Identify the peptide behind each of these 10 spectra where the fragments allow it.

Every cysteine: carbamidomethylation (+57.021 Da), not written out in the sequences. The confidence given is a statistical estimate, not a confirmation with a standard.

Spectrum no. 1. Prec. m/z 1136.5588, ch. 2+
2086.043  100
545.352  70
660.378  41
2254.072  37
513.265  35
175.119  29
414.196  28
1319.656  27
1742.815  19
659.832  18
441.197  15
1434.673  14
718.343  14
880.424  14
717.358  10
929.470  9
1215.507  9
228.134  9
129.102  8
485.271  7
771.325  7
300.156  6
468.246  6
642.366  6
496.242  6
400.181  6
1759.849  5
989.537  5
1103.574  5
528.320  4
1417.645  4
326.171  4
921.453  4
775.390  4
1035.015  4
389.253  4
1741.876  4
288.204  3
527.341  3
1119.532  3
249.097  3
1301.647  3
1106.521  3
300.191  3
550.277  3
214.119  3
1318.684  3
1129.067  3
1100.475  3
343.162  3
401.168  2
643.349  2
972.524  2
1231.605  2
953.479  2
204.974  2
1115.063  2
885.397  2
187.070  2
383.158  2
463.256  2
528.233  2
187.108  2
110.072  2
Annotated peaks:
| m/z | ion |
|---|---|
| 175.119 | y(1)+ +R |
| 288.204 | y(2)+ +I |
| 545.352 | y(4)+ +TR |
| 660.378 | y(5)+ +D |
| 989.537 | y(8)+ +ITD |
| 1103.574 | y(9)+ +N |
| 1319.656 | y(11)+ +SQ[+0.9840] |
| 1434.673 | y(12)+ +D |
| 1759.849 | y(15)+ +PLD |
| 880.424 | y(15)++ |
| 2086.043 | y(18)+ +LNV |
| 187.070 | b(2)+ +AD |
| 300.156 | b(3)+ +L |
| 414.196 | b(4)+ +N |
| 513.265 | b(5)+ +V |
| 527.341 | y(4)-H2O+ |
| 528.320 | y(4)-NH3+ |
| 642.366 | y(5)-H2O+ |
| 643.349 | y(5)-NH3+ |
| 972.524 | y(8)-NH3+ |
| 1301.647 | y(11)-H2O+ |
| 1417.645 | y(12)-NH3+ |
| 1742.815 | y(15)-NH3+ |
| 921.453 | y(16)-NH3++ |
| 1035.015 | y(18)-NH3++ |
| 496.242 | b(5)-NH3+ |
| 485.271 | a(5)+ |
| 214.119 | internal NV |
| 228.134 | internal LN |
| 326.171 | internal PLD |
| 343.162 | internal DLN |
| 441.197 | internal PLDD |
| 528.233 | internal PLDDS |
Call: ADLNVPLDDSQ[+0.9840]NITDDTRIR 0.75; or ADLNVPLDDSQN[+0.9840]ITDDTRIR 0.15
Source protein: Phosphoglycerate kinase (LOC100831948, I1HI25)

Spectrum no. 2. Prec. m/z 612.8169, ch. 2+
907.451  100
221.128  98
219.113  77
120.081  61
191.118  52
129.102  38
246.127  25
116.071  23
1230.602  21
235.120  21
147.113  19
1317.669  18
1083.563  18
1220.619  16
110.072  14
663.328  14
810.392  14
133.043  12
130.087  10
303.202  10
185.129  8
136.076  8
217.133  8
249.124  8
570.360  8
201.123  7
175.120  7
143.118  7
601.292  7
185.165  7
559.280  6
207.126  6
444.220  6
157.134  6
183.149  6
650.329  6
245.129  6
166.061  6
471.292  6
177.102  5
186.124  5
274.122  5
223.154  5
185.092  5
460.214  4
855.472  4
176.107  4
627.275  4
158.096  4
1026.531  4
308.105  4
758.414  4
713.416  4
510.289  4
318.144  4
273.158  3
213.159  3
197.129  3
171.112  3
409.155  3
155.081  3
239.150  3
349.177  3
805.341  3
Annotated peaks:
| m/z | ion |
|---|---|
| 147.113 | y(1)+ +K |
| 349.177 | y(3)+ +S[+27.9949]S |
| 663.328 | y(6)+ +SQV |
| 810.392 | y(7)+ +F |
| 907.451 | y(8)+ +P |
| 219.113 | b(2)+ +AF |
| 129.102 | y(1)-H2O+ |
| 130.087 | y(1)-NH3+ |
| 559.280 | y(5)-NH3+ |
| 191.118 | a(2)+ |
| 197.129 | internal VP |
| 217.133 | internal PF-CO |
| 245.129 | internal PF |
| 120.081 | immonium F |
Call: AFVPFSQVS[+27.9949]SK 0.45; or AFVPFSQVSS[+27.9949]K 0.45; or other 0.10
Source protein: Small ribosomal subunit protein bS1c (LOC100823611, I1H638)

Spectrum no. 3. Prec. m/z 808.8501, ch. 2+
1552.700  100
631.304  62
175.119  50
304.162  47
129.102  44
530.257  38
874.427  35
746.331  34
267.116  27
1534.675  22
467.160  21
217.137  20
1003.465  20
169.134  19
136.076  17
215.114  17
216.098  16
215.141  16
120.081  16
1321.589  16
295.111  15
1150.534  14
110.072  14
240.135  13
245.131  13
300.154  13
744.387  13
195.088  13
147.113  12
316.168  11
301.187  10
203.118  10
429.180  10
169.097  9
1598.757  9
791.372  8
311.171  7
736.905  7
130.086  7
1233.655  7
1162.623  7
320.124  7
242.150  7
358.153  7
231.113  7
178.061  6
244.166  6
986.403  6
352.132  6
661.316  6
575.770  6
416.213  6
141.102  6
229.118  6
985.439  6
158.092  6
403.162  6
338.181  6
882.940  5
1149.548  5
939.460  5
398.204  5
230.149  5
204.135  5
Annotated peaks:
| m/z | ion |
|---|---|
| 175.119 | y(1)+ +R |
| 304.162 | y(2)+ +E |
| 530.257 | y(4)+ +PE |
| 631.304 | y(5)+ +T |
| 746.331 | y(6)+ +D |
| 874.427 | y(7)+ +K |
| 1003.465 | y(8)+ +Q[+0.9840] |
| 1150.534 | y(9)+ +F |
| 575.770 | y(9)++ |
| 295.111 | b(2)+ +M[+15.9949]F |
| 352.132 | b(3)+ +G |
| 467.160 | b(4)+ +D |
| 158.092 | y(1)-NH3+ |
| 231.113 | b(2)-CH4SO+ |
| 403.162 | b(4)-CH4SO+ |
| 267.116 | a(2)+ |
| 320.124 | internal FGD |
| 120.081 | immonium F |
Call: M[+15.9949]FGDFQ[+0.9840]KDTPEER 0.99
Cleavages seen: 10 of 12; Source protein: transketolase (LOC100837200, I1H1V5); Order not shown by the fragments: M1-F2, P10-E11

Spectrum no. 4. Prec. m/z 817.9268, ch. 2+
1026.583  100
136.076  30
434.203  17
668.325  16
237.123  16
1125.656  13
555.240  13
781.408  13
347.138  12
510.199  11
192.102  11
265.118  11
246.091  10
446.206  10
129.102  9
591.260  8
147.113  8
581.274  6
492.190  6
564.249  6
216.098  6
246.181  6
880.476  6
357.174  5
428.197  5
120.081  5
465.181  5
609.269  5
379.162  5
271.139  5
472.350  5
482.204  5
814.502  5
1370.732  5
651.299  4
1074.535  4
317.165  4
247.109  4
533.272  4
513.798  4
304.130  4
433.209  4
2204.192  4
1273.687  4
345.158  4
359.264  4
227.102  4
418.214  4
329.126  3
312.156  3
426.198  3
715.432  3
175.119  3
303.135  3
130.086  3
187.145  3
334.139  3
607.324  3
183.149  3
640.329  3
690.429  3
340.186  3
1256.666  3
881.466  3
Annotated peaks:
| m/z | ion |
|---|---|
| 147.113 | y(1)+ +K |
| 246.181 | y(2)+ +V |
| 359.264 | y(3)+ +I |
| 472.350 | y(4)+ +I |
| 715.432 | y(6)+ +NQ[+0.9840] |
| 814.502 | y(7)+ +V |
| 1026.583 | y(9)+ +PD |
| 513.798 | y(9)++ |
| 1125.656 | y(10)+ +V |
| 1370.732 | y(13)+ +GGM |
| 265.118 | b(2)+ +YT |
| 379.162 | b(4)+ +GG |
| 510.199 | b(5)+ +M |
| 609.269 | b(6)+ +V |
| 129.102 | y(1)-H2O+ |
| 130.086 | y(1)-NH3+ |
| 247.109 | b(2)-H2O+ |
| 304.130 | b(3)-H2O+ |
| 492.190 | b(5)-H2O+ |
| 591.260 | b(6)-H2O+ |
| 237.123 | a(2)+ |
| 482.204 | a(5)+ |
| 581.274 | a(6)+ |
| 216.098 | internal TGG |
| 246.091 | internal GGM |
| 312.156 | internal VPD |
| 345.158 | internal GGMV |
| 347.138 | internal TGGM |
| 357.174 | internal NQ[+0.9840]I |
| 426.198 | internal PDVN |
| 555.240 | internal PDVNQ[+0.9840] |
| 668.325 | internal PDVNQ[+0.9840]I |
| 136.076 | immonium Y |
Call: YTGGMVPDVNQ[+0.9840]IIVK 0.50; or YTGGMVPDVN[+0.9840]QIIVK 0.45
Source protein: Sedoheptulose-1,7-bisphosphatase, chloroplastic (LOC100828873, I1HTG2)

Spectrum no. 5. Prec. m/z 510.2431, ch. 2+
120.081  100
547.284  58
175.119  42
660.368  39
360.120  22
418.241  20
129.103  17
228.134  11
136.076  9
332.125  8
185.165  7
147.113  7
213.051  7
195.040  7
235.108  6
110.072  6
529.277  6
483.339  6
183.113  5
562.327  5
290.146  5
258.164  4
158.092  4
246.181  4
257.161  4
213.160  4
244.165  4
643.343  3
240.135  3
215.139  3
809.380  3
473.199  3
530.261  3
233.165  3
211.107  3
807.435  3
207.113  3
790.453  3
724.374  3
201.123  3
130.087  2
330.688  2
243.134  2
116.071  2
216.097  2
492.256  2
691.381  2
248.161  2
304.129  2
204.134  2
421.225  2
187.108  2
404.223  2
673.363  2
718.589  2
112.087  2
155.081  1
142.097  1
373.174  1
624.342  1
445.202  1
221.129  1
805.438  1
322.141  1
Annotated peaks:
| m/z | ion |
|---|---|
| 175.119 | y(1)+ +R |
| 290.146 | y(2)+ +D |
| 418.241 | y(3)+ +K |
| 547.284 | y(4)+ +E |
| 660.368 | y(5)+ +I |
| 330.688 | y(5)++ |
| 807.435 | y(6)+ +F |
| 404.223 | y(6)++ |
| 213.051 | b(2)+ +D[-18.0106]D |
| 360.120 | b(3)+ +F |
| 473.199 | b(4)+ +I |
| 158.092 | y(1)-NH3+ |
| 529.277 | y(4)-H2O+ |
| 530.261 | y(4)-NH3+ |
| 643.343 | y(5)-NH3+ |
| 195.040 | b(2)-H2O+ |
| 332.125 | a(3)+ |
| 215.139 | internal IE-CO |
| 243.134 | internal IE |
| 373.174 | internal EKD |
| 112.087 | immonium R-NH3 |
| 120.081 | immonium F |
Call: D[-18.0106]DFIEKDR 0.45; or DD[-18.0106]FIEKDR 0.45

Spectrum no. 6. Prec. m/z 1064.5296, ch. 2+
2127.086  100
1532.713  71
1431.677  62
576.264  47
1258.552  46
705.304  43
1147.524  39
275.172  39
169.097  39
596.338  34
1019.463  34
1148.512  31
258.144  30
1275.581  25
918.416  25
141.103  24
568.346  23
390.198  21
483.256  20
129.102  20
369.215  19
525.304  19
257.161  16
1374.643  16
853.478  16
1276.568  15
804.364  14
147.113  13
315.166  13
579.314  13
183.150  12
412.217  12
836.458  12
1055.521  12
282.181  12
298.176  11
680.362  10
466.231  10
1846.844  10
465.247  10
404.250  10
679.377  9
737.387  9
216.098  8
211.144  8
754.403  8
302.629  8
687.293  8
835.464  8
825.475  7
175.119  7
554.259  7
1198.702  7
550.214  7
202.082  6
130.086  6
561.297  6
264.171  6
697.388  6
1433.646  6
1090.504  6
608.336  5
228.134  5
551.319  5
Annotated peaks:
| m/z | ion |
|---|---|
| 147.113 | y(1)+ +K |
| 275.172 | y(2)+ +Q |
| 390.198 | y(3)+ +D |
| 576.264 | y(5)+ +GE |
| 705.304 | y(6)+ +Q[+0.9840] |
| 918.416 | y(8)+ +NV |
| 1019.463 | y(9)+ +T |
| 1090.504 | y(10)+ +A |
| 1147.524 | y(11)+ +G |
| 1275.581 | y(12)+ +Q |
| 1374.643 | y(13)+ +V |
| 1431.677 | y(14)+ +G |
| 1532.713 | y(15)+ +T |
| 169.097 | b(2)+ +AP |
| 282.181 | b(3)+ +I |
| 369.215 | b(4)+ +S |
| 483.256 | b(5)+ +N |
| 596.338 | b(6)+ +L |
| 697.388 | b(7)+ +T |
| 754.403 | b(8)+ +G |
| 853.478 | b(9)+ +V |
| 129.102 | y(1)-H2O+ |
| 130.086 | y(1)-NH3+ |
| 257.161 | y(2)-H2O+ |
| 258.144 | y(2)-NH3+ |
| 687.293 | y(6)-H2O+ |
| 1258.552 | y(12)-NH3+ |
| 264.171 | b(3)-H2O+ |
| 465.247 | b(5)-H2O+ |
| 466.231 | b(5)-NH3+ |
| 579.314 | b(6)-NH3+ |
| 679.377 | b(7)-H2O+ |
| 680.362 | b(7)-NH3+ |
| 737.387 | b(8)-NH3+ |
| 835.464 | b(9)-H2O+ |
| 836.458 | b(9)-NH3+ |
| 141.103 | a(2)+ |
| 568.346 | a(6)+ |
| 1055.521 | p-H2O++ |
| 183.150 | internal PI-CO |
| 202.082 | internal SN |
| 211.144 | internal PI |
| 216.098 | internal TN |
| 228.134 | internal NL |
| 298.176 | internal PIS |
| 315.166 | internal ISN |
| 412.217 | internal PISN |
| 525.304 | internal PISNL |
Call: APISNLTGVQGATNVQ[+0.9840]GEDQK 0.99
Cleavages seen: 17 of 20; Source protein: Fructose-1,6-bisphosphatase, chloroplastic (LOC100840857, A0A2K2DTT5); Order not shown by the fragments: A1-P2, N14-V15, G17-E18

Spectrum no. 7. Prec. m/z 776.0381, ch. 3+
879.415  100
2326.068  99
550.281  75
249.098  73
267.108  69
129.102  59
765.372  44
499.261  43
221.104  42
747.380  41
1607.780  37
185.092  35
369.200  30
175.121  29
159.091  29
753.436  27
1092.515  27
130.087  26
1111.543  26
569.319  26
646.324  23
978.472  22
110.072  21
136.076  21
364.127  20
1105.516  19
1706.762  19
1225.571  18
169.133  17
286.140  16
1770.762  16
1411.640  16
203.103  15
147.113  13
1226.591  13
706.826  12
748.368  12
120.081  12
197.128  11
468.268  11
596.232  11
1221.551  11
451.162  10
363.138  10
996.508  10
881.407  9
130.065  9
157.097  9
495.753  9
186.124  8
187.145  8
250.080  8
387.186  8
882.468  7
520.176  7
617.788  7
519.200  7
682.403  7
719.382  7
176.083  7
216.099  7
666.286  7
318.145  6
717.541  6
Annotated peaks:
| m/z | ion |
|---|---|
| 175.121 | y(1)+ +R |
| 369.200 | y(3)+ +GH |
| 468.268 | y(4)+ +V |
| 569.319 | y(5)+ +T |
| 682.403 | y(6)+ +L |
| 753.436 | y(7)+ +A |
| 882.468 | y(8)+ +E |
| 996.508 | y(9)+ +N |
| 1111.543 | y(10)+ +D |
| 1226.591 | y(11)+ +N[+0.9840] |
| 706.826 | y(12)++ +W |
| 203.103 | b(2)+ +TT |
| 185.092 | b(2)-H2O+ |
| 286.140 | b(3)-H2O+ |
| 387.186 | b(4)-H2O+ |
| 110.072 | immonium H |
| 159.091 | immonium W |
Call: TTTTNAGAPVWN[+0.9840]DNEALTVGHR 0.65; or TTTTN[+0.9840]AGAPVWNDNEALTVGHR 0.20
Source protein: Catalase (LOC100846426, A0A0Q3F350)

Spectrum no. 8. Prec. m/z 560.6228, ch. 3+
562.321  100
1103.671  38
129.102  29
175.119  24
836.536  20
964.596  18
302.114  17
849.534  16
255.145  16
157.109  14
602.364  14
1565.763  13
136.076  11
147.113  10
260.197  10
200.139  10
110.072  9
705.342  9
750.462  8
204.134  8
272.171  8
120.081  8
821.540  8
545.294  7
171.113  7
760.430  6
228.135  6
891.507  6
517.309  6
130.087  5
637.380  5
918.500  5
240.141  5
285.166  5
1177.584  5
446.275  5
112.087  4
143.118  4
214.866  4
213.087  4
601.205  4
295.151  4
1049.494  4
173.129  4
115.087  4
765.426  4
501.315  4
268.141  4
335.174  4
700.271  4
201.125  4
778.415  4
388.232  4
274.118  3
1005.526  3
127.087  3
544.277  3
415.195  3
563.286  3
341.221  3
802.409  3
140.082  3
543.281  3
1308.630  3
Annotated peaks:
| m/z | ion |
|---|---|
| 147.113 | y(1)+ +K |
| 204.134 | y(2)+ +G |
| 335.174 | y(3)+ +M |
| 563.286 | y(5)+ +DL |
| 1049.494 | y(9)+ |
| 1177.584 | y(10)+ +K |
| 1308.630 | y(11)+ +M |
| 705.342 | y(12)++ +T |
| 1565.763 | y(14)+ +GV |
| 171.113 | b(2)+ +LG |
| 129.102 | y(1)-H2O+ |
| 130.087 | y(1)-NH3+ |
| 802.409 | y(7)-H2O+ |
| 143.118 | a(2)+ |
Call: LGVTMKNDEKDLMGK selected as M+1 0.90
Cleavages seen: 10 of 14; Order not shown by the fragments: N7-K10, D11-L12

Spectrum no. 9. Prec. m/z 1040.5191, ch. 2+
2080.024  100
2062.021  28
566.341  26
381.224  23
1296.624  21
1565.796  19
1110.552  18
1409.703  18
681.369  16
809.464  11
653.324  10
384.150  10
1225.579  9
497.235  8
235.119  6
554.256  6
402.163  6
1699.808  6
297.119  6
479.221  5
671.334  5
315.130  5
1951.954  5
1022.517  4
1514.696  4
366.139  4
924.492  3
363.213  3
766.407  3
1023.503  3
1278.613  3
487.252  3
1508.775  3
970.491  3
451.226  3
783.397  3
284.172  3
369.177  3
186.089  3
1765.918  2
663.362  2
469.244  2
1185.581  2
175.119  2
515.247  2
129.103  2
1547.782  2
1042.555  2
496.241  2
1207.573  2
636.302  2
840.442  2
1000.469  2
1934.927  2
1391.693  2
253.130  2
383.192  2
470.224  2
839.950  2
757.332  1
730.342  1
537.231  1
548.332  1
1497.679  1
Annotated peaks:
| m/z | ion |
|---|---|
| 284.172 | y(2)+ +HK |
| 381.224 | y(3)+ +P |
| 566.341 | y(5)+ +GK |
| 681.369 | y(6)+ +N[+0.9840] |
| 809.464 | y(7)+ +K |
| 924.492 | y(8)+ +D |
| 1110.552 | y(10)+ +GE |
| 1225.579 | y(11)+ +D |
| 1296.624 | y(12)+ +A |
| 1409.703 | y(13)+ +I |
| 1508.775 | y(14)+ +V |
| 1565.796 | y(15)+ +G |
| 783.397 | y(15)++ |
| 839.950 | y(16)++ +I |
| 1765.918 | y(17)+ +S |
| 315.130 | b(3)+ +EGQ |
| 402.163 | b(4)+ +S |
| 515.247 | b(5)+ +I |
| 671.334 | b(7)+ +GV |
| 970.491 | b(10)+ +IAD |
| 1514.696 | b(15)+ |
| 1699.808 | b(17)+ +GK |
| 129.103 | y(1)-H2O+ |
| 363.213 | y(3)-H2O+ |
| 1207.573 | y(11)-H2O+ |
| 1278.613 | y(12)-H2O+ |
| 1391.693 | y(13)-H2O+ |
| 1547.782 | y(15)-H2O+ |
| 297.119 | b(3)-H2O+ |
| 384.150 | b(4)-H2O+ |
| 497.235 | b(5)-H2O+ |
| 554.256 | b(6)-H2O+ |
| 653.324 | b(7)-H2O+ |
| 766.407 | b(8)-H2O+ |
| 1497.679 | b(15)-NH3+ |
| 487.252 | a(5)+ |
| 2080.024 | p+ |
| 186.089 | internal GQ |
| 235.119 | internal PH |
Call: EGQSIGVIADGEDKN[+0.9840]GKPHK 0.99
Cleavages seen: 14 of 19; Source protein: Ferredoxin--NADP reductase, chloroplastic (LOC100824314, I1HW30); Order not shown by the fragments: E1-Q3, G11-E12, G16-K17, H19-K20

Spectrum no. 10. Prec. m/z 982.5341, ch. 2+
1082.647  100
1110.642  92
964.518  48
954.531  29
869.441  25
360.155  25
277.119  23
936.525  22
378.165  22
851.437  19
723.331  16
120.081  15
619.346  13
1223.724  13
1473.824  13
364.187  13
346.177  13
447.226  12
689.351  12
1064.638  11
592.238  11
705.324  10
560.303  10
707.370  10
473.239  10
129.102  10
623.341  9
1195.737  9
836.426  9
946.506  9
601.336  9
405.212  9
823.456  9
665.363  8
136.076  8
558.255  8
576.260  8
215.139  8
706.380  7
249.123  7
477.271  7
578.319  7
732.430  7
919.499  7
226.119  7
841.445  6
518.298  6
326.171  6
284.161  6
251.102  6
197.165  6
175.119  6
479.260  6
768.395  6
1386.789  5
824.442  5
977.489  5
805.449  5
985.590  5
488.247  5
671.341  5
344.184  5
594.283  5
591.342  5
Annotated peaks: nothing assigned
Call: unknown

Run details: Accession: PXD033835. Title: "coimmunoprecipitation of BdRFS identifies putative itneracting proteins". The sample analysed here came from Brachypodium distachyon. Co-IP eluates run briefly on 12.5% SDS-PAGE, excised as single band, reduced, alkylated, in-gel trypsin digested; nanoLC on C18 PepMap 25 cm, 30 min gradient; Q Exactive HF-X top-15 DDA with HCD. Proteins were digested with trypsin. Peaks come from MaxQuant's processed lists, in which most multiply charged fragments are given as 1+.